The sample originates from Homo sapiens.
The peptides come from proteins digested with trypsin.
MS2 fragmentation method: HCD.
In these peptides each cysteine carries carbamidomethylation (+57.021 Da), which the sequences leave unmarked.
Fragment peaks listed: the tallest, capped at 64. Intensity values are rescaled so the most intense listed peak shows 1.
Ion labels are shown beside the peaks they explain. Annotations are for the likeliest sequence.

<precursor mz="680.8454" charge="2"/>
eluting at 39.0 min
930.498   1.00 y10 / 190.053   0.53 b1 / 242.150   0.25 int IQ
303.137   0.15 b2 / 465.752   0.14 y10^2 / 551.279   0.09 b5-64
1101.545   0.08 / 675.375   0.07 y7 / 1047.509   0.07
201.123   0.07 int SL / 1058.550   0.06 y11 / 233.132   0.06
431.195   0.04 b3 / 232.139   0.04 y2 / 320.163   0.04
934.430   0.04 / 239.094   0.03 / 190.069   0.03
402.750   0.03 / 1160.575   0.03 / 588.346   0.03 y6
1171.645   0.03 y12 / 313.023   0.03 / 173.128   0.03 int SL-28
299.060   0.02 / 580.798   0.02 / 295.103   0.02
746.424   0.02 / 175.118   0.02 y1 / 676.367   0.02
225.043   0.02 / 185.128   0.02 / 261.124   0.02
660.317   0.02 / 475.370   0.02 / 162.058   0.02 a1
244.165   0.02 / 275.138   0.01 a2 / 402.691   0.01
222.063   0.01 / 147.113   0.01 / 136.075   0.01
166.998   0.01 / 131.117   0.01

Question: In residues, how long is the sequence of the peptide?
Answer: Residue count: 13.

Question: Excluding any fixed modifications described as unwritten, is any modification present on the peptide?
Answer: Yes, the following: acetylation on the N-terminus and oxidation on M1.

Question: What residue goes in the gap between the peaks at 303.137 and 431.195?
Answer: The separation is 128.058, consistent with glutamine (Q) at residue mass 128.059.

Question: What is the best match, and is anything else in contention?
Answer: (ac)-M(ox)IQPSASGSLVGR
Probability correct: 0.99
Alternative assignments: -

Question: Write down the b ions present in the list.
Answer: b1, b2 and b3.

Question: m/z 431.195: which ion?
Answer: The peak at m/z 431.195 is the ion b3, which here means the first 3 residues (MIQ), charge 1+.